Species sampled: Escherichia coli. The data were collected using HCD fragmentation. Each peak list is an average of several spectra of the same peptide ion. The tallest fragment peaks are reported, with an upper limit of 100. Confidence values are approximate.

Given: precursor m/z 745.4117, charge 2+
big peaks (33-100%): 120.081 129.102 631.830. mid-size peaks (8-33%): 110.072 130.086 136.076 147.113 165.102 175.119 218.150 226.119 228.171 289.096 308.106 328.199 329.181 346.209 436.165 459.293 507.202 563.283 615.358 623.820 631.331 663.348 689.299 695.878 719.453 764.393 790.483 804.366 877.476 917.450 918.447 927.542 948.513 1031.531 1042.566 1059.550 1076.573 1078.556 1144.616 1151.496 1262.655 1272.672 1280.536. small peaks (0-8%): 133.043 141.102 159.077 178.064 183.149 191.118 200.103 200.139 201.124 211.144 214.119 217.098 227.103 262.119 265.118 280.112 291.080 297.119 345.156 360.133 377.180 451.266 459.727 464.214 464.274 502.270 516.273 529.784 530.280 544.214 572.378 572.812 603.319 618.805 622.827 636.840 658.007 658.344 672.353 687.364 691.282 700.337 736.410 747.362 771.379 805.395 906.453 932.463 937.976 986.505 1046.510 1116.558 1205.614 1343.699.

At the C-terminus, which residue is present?
Lysine, K.

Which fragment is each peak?
129.102 -> y(1)-H2O, 120.081 -> F immonium, 631.830 -> y(11)(2+), 695.878 -> y(12)(2+), 218.150 -> y(2), 1262.655 -> y(11), 147.113 -> y(1), 663.348 -> b(12)-H2O(2+), 927.542 -> y(8), 1144.616 -> b(10), 790.483 -> y(7), 1031.531 -> b(9), 346.209 -> y(3), 329.181 -> y(3)-NH3, 130.086 -> y(1)-NH3, 1042.566 -> y(9), 459.293 -> y(4), 918.447 -> b(8), 110.072 -> H immonium, 1272.672 -> b(11), 228.171 -> b(2), 563.283 -> b(5), 136.076 -> Y immonium, 328.199 -> y(3)-H2O, 771.379 -> b(7), 572.378 -> y(5), 636.840 -> b(11)(2+), 516.273 -> b(9)(2+), 700.337 -> b(6), 736.410 -> prec-H2O(2+), 200.103 -> internal QA, 672.353 -> b(12)(2+), 572.812 -> b(10)(2+), 200.139 -> y(2)-H2O, 1343.699 -> b(12), 464.274 -> y(8)(2+), 201.124 -> y(2)-NH3, 603.319 -> y(10)(2+), 211.144 -> b(2)-NH3, 687.364 -> y(12)-NH3(2+), 622.827 -> y(11)-H2O(2+), 464.214 -> internal KGYD, 459.727 -> b(8)(2+)

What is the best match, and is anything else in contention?
1. VKGYDHAFLLQAK, 99%

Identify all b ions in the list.
b2, b5, b6, b7, b8, b9, b10, b11 and b12.

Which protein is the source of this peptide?
Aldose 1-epimerase (galM, P0A9C3), residues 241 to 253.

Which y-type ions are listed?
y1, y2, y3, y4, y5, y7, y8, y9, y10, y11 and y12.